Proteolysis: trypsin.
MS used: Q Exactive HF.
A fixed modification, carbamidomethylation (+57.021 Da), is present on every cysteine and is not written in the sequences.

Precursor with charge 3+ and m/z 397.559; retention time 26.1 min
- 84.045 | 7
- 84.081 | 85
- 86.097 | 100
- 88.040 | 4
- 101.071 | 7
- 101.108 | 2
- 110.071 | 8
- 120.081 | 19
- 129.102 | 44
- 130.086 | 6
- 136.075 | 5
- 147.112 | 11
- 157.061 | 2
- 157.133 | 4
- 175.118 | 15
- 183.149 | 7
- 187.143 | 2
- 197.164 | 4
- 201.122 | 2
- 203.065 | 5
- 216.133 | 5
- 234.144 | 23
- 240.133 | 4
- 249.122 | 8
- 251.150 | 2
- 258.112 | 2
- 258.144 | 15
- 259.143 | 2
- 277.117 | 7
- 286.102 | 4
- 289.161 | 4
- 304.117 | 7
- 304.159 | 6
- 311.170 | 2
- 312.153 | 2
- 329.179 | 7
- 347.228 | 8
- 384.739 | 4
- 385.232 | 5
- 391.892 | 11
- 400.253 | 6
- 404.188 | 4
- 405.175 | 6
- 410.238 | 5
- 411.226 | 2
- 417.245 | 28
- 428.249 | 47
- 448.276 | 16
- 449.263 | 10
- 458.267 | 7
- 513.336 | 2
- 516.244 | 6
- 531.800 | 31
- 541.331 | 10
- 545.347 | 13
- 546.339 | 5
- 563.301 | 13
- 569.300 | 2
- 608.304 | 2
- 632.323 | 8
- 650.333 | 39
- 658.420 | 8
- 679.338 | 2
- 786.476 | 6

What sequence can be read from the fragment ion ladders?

With m/z 397.559 and charge 3+, the precursor has a neutral mass of 1189.655 Da.

y series, reading in from the C-terminus, initial value water plus a proton (19.018):
y1 147.112: +128.094 = K
y2 234.144: +87.032 = S
y3 347.228: +113.084 = L/I
y4 448.276: +101.048 = T
y5 563.301: +115.025 = D
y6 650.333: +87.032 = S
Mass difference, last y ion to MH+: 540.33 = an unread stretch

The b ladder begins at 1.007 (a proton) and is read from the N-terminus:
b2 258.144: +257.137 = maybe E + K, or R + T; order not shown
b3 329.179: +71.035 = A
b4 428.249: +99.070 = V
b5 541.331: +113.082 = L/I

So far the sequence reads (257.137 Da)AVLSDTLSK, with masses in place of the unread parts. Any L could be I.

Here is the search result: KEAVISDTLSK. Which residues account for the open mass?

KE weighs 257.138, for the gap of 257.137.
Whole peptide: calculated 1189.655 Da, measured 1189.655.

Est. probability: 0.99
Peak labels: {"immonium L/I": 86.097, "immonium K-NH3": 84.081, "b4+": 428.249, "y1-H2O+": 129.102, "y6+": 650.333, "y2+": 234.144, "y4+": 448.276, "b2+": 258.144, "y5+": 563.301, "y1+": 147.112, "b5+": 541.331, "y3+": 347.228, "y6-H2O+": 632.323, "immonium E-H2O": 84.045, "b3+": 329.179, "y1-NH3+": 130.086, "a4+": 400.253, "SD internal": 203.065, "y2-H2O+": 216.133, "b4-H2O+": 410.238, "b2-H2O+": 240.133, "immonium D": 88.040, "b3-NH3+": 312.153, "a5+": 513.336, "b4-NH3+": 411.226, "b3-H2O+": 311.170, "a1+": 101.108, "IS internal": 201.122}